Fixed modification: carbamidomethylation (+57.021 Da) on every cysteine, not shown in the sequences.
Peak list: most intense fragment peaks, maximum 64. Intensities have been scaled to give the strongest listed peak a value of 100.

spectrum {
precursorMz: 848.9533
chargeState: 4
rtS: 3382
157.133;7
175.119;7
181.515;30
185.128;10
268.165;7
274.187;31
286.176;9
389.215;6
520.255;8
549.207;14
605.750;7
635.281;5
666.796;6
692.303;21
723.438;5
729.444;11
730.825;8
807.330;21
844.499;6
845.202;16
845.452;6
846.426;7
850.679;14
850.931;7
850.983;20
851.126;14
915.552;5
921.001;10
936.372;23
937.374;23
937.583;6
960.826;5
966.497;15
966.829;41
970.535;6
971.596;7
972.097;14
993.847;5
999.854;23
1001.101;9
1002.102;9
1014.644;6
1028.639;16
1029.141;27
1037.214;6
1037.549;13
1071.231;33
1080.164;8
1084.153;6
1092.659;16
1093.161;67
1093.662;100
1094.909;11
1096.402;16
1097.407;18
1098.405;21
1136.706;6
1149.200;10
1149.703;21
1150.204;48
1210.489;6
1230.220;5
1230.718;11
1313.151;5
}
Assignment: LATLVPRPVLESSIRPVLLELCEDGDMDVR - 90%
Modifications: only the fixed ones
Explained intensity: 37%
Bond coverage: 13 of 29
Source protein: Phosphatase PP2A regulatory subunit A/Splicing factor 3B subunit 1-like HEAT repeat domain-containing protein (CHLRE_11g477300v5, A0A2K3D8G0)
Protein positions: 540-569
Species: Chlamydomonas reinhardtii
Observed mass: 3391.784 Da
Order not shown by the fragments: L1-A2, L4-L18, L19-E20
Identified fragments: 157.133: a_2, 175.119: y_1, 185.128: b_2, 268.165: b_3-H2O, 274.187: y_2, 286.176: b_3, 389.215: y_3, 520.255: y_4, 635.281: y_5, 692.303: y_6, 807.330: y_7, 936.372: y_8, 937.374: y_8 M+1, 971.596: b_18^2, 972.097: b_18^2 M+1, 1084.153: b_20-NH3^2, 1092.659: b_20^2, 1096.402: y_9, 1097.407: y_9 M+1, 1098.405: y_9 M+2, 1149.200: b_21^2, 1149.703: b_21^2 M+1, 1150.204: b_21^2 M+2, 1313.151: y_23-NH3^2

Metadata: Sample origin: Chlamydomonas reinhardtii. Experimental condition: strain: CC-4422 (dhc1b-3, mt+); genotype: dhc1b-3 temperature-sensitive dynein-2 heavy chain mutant; material: cilia; treatment: 34 °C for 10 hours, in situ DSSO cross-linking; medium: Tris-acetate-phosphate (TAP); extract: DSSO cross-linked peptides, size exclusion chromatography fraction; fraction: SEC B2. Digested with trypsin. Note that the instrument was Orbitrap Eclipse.